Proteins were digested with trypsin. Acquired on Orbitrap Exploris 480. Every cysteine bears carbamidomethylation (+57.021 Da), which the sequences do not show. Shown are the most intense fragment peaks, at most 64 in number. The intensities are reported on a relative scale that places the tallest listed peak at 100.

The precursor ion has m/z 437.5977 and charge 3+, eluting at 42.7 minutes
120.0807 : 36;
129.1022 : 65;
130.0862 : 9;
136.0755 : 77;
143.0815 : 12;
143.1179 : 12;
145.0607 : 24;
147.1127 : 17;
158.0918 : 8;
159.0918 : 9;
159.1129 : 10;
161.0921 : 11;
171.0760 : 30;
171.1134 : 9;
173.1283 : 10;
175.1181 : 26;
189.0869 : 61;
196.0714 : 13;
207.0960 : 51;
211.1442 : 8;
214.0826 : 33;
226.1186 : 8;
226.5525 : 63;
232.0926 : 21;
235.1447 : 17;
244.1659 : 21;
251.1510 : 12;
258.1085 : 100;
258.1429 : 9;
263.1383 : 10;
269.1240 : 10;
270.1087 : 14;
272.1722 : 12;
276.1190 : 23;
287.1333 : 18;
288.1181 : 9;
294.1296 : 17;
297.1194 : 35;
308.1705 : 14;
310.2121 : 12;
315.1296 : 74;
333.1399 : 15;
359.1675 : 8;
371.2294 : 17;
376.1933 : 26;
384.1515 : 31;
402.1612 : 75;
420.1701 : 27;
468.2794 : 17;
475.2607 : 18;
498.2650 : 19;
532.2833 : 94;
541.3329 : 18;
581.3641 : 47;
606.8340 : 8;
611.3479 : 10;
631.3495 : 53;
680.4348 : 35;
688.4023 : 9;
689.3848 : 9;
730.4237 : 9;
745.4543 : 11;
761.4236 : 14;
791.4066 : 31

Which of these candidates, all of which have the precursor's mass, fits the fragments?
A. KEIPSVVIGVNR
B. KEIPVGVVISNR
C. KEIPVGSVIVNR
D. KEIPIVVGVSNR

(D)
Tally of matched b and y ions: 4 for A, 5 for B, 4 for C and 11 for D.

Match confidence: 0.99
Fragment annotation: 158.0918 [y1-NH3] | 175.1181 [y1] | 258.1429 [b2] | 310.2121 [int(PIV)] | 359.1675 [y3-NH3] | 371.2294 [b3] | 376.1933 [y3] | 468.2794 [b4] | 475.2607 [y4] | 532.2833 [y5] | 581.3641 [b5] | 631.3495 [y6] | 680.4348 [b6] | 730.4237 [y7]